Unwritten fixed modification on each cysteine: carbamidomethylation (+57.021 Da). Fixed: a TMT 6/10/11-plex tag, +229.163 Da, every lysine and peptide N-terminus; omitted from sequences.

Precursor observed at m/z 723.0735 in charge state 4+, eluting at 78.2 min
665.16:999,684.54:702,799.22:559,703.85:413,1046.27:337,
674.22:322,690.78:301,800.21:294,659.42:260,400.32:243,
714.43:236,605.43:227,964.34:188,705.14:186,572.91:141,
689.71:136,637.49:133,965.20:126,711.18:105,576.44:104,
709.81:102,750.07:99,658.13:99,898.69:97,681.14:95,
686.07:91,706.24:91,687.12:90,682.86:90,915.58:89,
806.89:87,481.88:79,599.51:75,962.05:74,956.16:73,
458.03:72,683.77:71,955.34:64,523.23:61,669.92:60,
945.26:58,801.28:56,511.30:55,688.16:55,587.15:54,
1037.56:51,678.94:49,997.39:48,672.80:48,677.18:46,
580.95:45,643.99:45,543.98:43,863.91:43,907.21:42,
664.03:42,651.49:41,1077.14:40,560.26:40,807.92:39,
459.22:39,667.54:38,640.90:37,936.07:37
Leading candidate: S(ph)FSVEREPQENNSNYPDEPWR (uncertain, 45%); alternatively SFS(ph)VEREPQENNSNYPDEPWR (uncertain, 45%); alternatively SFSVEREPQENNS(ph)NYPDEPWR (outside chance, 5%)
Too few site-determining ions to place the modification firmly.
Source protein: RalBP1-associated Eps domain-containing protein 2 (Reps2, Q80XA6) | Residues: 243-263 | Neutral mass: 2888.265 Da
Peak annotations (best match):
587.15  y4
799.22  y6
400.32  y6^2+
750.07  b10^2+
806.89  b11^2+
863.91  b12^2+
964.34  b14^2+
1046.27  b15^2+
915.58  b14-H3PO4^2+
800.21  y6 iso1

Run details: Species of origin: Mus musculus. Experimental condition: strain: Collaborative Cross strains (mixed in multiplex); material: liver; treatment: fasted 6 hours; extract: Fe-NTA phosphopeptide enrichment; multiplexed samples: male and female mice of 58 Collaborative Cross strains plus pooled reference. Protein digestion was performed with trypsin. Note that fragmentation was by CID. Fragment m/z values are accurate only to about 0.5.